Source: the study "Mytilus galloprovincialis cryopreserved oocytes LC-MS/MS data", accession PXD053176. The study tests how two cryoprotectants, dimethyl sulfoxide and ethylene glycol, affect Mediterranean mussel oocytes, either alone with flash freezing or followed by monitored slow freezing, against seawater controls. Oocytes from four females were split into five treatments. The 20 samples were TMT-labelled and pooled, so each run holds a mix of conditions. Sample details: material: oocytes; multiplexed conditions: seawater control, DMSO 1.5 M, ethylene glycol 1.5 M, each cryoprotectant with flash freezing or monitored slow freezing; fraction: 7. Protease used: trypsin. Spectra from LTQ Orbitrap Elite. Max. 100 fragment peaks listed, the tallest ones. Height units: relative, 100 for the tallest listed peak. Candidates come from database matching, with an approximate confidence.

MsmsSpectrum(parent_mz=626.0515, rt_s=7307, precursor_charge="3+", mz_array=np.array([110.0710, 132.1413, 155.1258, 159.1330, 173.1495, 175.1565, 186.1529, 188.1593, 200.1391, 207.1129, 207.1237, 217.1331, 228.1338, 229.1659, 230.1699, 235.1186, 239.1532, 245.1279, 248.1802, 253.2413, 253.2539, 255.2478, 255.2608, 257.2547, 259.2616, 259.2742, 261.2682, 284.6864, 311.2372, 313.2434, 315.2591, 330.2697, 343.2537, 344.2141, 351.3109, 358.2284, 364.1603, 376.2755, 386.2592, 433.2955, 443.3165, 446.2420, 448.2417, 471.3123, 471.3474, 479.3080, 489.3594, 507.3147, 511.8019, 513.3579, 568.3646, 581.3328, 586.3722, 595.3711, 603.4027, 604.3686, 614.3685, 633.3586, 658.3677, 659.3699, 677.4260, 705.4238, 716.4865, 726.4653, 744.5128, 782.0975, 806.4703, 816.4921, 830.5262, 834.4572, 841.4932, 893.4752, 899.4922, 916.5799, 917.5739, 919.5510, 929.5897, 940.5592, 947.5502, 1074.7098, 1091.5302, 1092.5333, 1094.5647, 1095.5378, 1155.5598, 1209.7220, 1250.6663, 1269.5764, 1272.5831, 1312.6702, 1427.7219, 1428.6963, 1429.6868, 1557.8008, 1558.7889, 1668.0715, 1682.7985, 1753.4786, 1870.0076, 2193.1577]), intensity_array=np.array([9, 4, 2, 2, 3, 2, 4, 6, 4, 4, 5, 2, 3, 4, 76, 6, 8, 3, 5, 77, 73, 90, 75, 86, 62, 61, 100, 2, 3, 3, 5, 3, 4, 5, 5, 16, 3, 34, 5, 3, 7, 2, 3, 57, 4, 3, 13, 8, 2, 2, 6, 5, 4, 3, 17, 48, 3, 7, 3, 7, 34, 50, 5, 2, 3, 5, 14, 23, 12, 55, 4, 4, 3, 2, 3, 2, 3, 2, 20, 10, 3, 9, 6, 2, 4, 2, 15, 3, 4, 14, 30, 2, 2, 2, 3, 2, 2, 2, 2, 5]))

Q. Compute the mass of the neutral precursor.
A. With 1.00728 as the proton mass, (m/z − 1.00728) × 3 = 1875.133 Da.

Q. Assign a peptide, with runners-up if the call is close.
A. (tmt)-QIPHELVNINLK(tmt) (very high)

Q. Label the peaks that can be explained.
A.
* 230.1699 = tag ion
* 471.3123 = b2
* 705.4238 = b4
* 376.2755 = y1
* 677.4260 = a4
* 947.5502 = b6
* 603.4027 = y3
* 358.2284 = b1
* 489.3594 = y2
* 830.5262 = y5
* 110.0710 = H immonium
* 443.3165 = a2
* 568.3646 = b3
* 716.4865 = y4
* 344.2141 = b4-H2O²⁺
* 471.3474 = y2-H2O
* 929.5897 = y6
* 364.1603 = internal PHE
* 919.5510 = a6

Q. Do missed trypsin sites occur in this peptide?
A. There are none.

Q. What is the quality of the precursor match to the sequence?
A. -1.1 ppm, based on a calculated m/z of 626.0522.